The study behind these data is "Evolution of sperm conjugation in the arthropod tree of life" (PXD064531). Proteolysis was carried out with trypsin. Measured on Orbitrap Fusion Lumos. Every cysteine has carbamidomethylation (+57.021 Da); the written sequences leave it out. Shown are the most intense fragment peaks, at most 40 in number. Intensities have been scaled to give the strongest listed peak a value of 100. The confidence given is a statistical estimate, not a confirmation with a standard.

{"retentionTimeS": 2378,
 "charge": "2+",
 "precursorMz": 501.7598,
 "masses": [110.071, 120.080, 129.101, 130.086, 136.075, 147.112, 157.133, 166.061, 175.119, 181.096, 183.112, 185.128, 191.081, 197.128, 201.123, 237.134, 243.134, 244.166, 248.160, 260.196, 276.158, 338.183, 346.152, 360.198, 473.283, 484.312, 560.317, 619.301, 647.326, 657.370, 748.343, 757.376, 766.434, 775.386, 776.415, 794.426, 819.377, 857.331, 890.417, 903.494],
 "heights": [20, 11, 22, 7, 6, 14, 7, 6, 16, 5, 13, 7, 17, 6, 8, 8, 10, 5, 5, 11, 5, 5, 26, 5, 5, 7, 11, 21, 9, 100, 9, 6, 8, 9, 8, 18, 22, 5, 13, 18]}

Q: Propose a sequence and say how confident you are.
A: (pyro)-QPHPSIQGR, 0.99

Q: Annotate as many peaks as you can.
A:
110.071 immonium H
175.119 y1
181.096 a2
183.112 SI-H2O internal
191.081 b2-H2O
201.123 SI internal
346.152 b3
360.198 y3
473.283 y4
560.317 y5
657.370 y6
776.415 y7-H2O
794.426 y7
Likely interfering peptide: LAAEGINCR, 2+, precursor 502.25. Ions: b2 185.128, y5 619.301, y6 748.343, y7 819.377, y8 890.417